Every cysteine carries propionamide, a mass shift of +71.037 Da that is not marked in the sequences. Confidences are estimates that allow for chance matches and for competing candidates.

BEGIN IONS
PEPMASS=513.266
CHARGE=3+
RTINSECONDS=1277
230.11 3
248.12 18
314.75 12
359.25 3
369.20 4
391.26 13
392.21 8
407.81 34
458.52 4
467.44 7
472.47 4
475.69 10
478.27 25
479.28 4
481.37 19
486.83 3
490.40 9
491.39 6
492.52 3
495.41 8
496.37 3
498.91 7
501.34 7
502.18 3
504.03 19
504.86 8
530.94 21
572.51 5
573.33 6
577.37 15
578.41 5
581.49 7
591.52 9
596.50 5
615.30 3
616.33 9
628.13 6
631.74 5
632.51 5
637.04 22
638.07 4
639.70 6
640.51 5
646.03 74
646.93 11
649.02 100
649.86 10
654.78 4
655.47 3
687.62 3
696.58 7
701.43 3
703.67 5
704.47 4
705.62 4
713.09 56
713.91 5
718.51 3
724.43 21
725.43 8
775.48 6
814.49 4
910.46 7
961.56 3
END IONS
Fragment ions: 248.12 y2 | 478.27 y4 | 577.37 y5 | 724.43 y6 | 910.46 y8 | 591.52 y10^2+ | 649.02 y11^2+ | 713.09 y12^2+ | 475.69 y12^3+ | 314.75 b5^2+ | 814.49 b7 | 407.81 b7^2+ | 961.56 b8 | 481.37 b8^2+ | 530.94 b9^2+ | 581.49 b10^2+ | 646.03 b11^2+ | 696.58 b12^2+ | 359.25 y3-H2O | 495.41 b4-H2O | 637.04 b11-H2O^2+ | 479.28 y4 isotope | 578.41 y5 isotope | 725.43 y6 isotope
Call: IKDRDADFVTETK
Confidence: near certain
Elemental formula: C66H108N18O24
Cleavages seen: 10 of 12
Observed mass: 1536.776 Da
Order taken from the database: R4-D5, A6-D7

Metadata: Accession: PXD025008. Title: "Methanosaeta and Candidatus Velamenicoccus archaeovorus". Differential ultracentrifugation (10 000 S and 100 S), protein extraction, SDS-PAGE with 10 slices per lane, in-gel trypsin digestion, C18 ZipTip cleanup, Easy-nLC II nano-HPLC with LTQ Orbitrap Velos MS/MS. Experimental condition: run type: fraction series; organism: Methanosaeta and Candidatus Velamenicoccus archaeovorus (enrichment culture); material: cells; medium: methanogenic medium with limonene as carbon source; fraction: gel slice 10. Digestion of the proteins employed trypsin. These are CID spectra acquired on LTQ Orbitrap Velos. Fragment tolerance: 0.5 m/z.